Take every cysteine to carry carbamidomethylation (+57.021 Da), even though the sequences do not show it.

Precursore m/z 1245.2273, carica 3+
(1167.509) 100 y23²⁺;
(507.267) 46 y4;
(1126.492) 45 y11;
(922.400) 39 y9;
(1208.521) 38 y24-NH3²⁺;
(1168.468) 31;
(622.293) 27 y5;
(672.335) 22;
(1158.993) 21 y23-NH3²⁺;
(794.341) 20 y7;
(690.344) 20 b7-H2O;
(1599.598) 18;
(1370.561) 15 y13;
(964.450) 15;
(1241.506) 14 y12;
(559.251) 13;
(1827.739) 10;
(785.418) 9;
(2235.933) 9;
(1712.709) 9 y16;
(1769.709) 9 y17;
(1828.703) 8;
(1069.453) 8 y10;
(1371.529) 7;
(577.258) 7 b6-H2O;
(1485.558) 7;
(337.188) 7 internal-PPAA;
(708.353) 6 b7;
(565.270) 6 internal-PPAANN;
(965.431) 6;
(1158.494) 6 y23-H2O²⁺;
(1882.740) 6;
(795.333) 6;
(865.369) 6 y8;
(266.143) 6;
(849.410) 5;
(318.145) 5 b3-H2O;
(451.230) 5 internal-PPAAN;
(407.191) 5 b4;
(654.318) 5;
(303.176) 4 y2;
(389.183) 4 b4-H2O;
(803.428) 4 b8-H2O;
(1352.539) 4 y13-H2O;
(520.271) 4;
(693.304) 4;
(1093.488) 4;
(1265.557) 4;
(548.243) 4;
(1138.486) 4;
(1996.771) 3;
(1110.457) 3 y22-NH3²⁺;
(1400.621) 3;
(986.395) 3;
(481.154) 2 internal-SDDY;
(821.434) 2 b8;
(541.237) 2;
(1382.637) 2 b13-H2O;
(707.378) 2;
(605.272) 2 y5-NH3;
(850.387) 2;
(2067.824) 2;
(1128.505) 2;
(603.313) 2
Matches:
- STFASTIISDDYVPPAANNGLNDEDGFGAGDN[Deamidated]GFQR, 0.90
Modified residues: deamidation on N32
Theoretical neutral mass: 3732.6452 Da
Error: +4.0 ppm
Bonds covered: 16 of 35
Protein: Vacuolar protein sorting-associated protein 17 (SMACR_07366, A0A8S8ZS11)
Protein positions: 31-66
Protein's organism: Sordaria macrospora
Measured neutral mass: 3732.660 Da

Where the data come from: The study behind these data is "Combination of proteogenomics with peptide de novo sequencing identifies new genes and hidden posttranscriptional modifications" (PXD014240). Sampled organism(s): Sordaria macrospora. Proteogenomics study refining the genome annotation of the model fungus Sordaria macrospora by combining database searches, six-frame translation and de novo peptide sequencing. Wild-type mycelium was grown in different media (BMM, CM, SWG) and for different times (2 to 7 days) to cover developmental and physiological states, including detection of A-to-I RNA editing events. The sample: strain: R19027 (wild type); genotype: wild type; genome: PRJNA391581; material: mycelium; time: 7 days; medium: BMM liquid medium; method: trypsin digestion, pH 8. Proteolysis was carried out with trypsin.